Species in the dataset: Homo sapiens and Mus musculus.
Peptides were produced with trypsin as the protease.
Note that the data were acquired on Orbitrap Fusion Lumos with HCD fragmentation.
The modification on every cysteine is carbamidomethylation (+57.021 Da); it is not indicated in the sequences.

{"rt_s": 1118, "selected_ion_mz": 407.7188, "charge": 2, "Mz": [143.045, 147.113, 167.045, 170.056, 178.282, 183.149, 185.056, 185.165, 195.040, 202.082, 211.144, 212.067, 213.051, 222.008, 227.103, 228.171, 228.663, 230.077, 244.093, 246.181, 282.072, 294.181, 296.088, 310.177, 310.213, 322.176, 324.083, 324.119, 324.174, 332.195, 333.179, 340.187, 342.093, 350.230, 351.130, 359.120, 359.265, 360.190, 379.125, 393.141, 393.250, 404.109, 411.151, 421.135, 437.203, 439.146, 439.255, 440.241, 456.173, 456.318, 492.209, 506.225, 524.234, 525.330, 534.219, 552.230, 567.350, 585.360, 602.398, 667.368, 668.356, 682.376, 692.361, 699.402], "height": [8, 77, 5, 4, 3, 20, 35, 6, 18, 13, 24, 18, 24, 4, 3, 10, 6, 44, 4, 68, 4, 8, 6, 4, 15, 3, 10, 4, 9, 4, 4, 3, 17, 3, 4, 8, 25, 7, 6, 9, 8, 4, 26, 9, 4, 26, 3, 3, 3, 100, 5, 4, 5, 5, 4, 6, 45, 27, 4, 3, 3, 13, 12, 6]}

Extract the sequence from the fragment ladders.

For the precursor at m/z 407.7188 in charge state 2+, the neutral mass is 813.423 Da.

y ions read from the C-terminal end; the starting point is water plus a proton (19.018):
y1 147.113: +128.095 = K
y2 246.181: +99.068 = V
y3 359.265: +113.084 = L/I
y4 456.318: +97.053 = P
y5 585.360: +129.042 = E
y6 699.402: +114.042 = N
MH+ minus the last y ion: 115.03 = D

b series, read from the N-terminus, starting from a proton (1.007):
b2 230.077: +229.070 = perhaps D + N (order unknown)
b3 359.120: +129.043 = E
b4 456.173: +97.053 = P
Last b ion to MH+ minus water: 340.25 = a gap, not read here

Result: DNEPIVK, 813.423 Da (calculated). Caveat: nothing in these steps tells L from I.

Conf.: 99%
Interpreted peaks: y1 147.113 | y2 246.181 | y3 359.265 | y4 456.318 | y4^2+ 228.663 | y5 585.360 | y6 699.402 | b2 230.077 | b3 359.120 | b4 456.173 | y2-18 228.171 | y5-18 567.350 | y6-17 682.376 | b2-18 212.067 | b2-17 213.051 | b3-17 342.093 | b4-17 439.146 | b5-17 552.230 | a2 202.082 | PI-28 internal 183.149 | PI internal 211.144 | EP internal 227.103 | NE internal 244.093 | PIV internal 310.213 | EPI-18 internal 322.176 | EPI internal 340.187 | EPIV internal 439.255